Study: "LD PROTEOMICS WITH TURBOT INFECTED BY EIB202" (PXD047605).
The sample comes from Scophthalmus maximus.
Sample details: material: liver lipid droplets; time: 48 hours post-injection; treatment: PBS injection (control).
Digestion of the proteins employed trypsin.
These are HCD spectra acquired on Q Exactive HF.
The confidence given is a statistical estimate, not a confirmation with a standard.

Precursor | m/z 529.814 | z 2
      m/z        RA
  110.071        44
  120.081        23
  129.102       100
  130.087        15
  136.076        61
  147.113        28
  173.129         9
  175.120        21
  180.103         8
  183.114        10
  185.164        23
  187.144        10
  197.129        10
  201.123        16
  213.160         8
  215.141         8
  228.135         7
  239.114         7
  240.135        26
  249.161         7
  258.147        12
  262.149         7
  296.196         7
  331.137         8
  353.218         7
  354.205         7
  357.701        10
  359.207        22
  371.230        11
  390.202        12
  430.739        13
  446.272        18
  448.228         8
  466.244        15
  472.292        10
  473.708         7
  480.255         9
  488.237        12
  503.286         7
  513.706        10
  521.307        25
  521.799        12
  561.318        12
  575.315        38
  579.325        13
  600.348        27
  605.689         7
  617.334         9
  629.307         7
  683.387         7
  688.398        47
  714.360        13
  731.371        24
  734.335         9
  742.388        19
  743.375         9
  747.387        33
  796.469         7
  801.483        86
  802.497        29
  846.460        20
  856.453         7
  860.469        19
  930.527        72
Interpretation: KELLELASR
Chance of being right: 0.99
Formula: C46H83N13O15; Share of listed intensity explained: 29%; Bond coverage: 7 of 8; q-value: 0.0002; Measured neutral mass: 1057.613 Da
Marked peaks: y1 (175.120), b2-18 (240.135), b2 (258.147), y2 (262.149), b3-18 (353.218), b3-17 (354.205), b3 (371.230), y4 (446.272), y5 (575.315), y6 (688.398), y7 (801.483), y8 (930.527)
Another precursor seems to contribute: LNHTIYINNLNEK, charge 3, m/z 529.28; its peaks: y1 (147.113), b2 (228.135), y3 (390.202), b4 (466.244), y4 (503.286), b5 (579.325), y6 (731.371), b6 (742.388)